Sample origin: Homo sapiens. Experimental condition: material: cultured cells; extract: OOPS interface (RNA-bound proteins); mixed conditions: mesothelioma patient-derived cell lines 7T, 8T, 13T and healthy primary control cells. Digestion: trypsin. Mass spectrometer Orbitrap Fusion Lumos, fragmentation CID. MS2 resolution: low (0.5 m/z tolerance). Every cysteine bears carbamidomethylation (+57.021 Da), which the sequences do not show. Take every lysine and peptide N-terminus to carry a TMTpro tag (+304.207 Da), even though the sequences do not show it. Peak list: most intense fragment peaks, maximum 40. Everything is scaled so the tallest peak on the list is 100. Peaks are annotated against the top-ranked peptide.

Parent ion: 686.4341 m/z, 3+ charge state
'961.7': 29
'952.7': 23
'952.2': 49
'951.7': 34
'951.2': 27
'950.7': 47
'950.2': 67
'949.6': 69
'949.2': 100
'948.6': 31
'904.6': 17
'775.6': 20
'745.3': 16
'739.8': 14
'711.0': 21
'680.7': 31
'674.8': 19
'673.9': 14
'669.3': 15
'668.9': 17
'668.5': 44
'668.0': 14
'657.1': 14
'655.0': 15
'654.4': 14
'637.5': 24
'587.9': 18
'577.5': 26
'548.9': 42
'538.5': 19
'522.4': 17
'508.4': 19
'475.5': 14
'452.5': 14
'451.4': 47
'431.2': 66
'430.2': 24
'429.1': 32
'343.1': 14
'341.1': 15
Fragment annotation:
| m/z | ion |
|---|---|
| 451.4 | y1 +K |
| 508.4 | y2 +G |
| 637.5 | y3 +E |
| 904.6 | y6 +PGI |
| 961.7 | y7 +G |
| 949.6 | b3 +IKV |
| 475.5 | b3 2+ |
| 548.9 | b4 2+ +F |
| 577.5 | b5 2+ +G |
| 654.4 | b7 2+ +PG |
| 711.0 | b8 2+ +I |
| 775.6 | b9 2+ +E |
| 680.7 | p-H2O 3+ |
| 452.5 | y1 isotope |
Candidate: IKVFGPGIEGK
Estimated confidence: almost certain, 99%
Lower-ranked matches: none in contention
PTMs: only the fixed ones
Formula: C78[13C]21H164N16[15N]6O23
Theoretical neutral mass: 2056.2866 Da
Precursor error: -3.0 ppm
Explained intensity: 34%
Protein: Filamin-B (FLNB, O75369)
Position in protein: 1231-1241
Protein's organism: Homo sapiens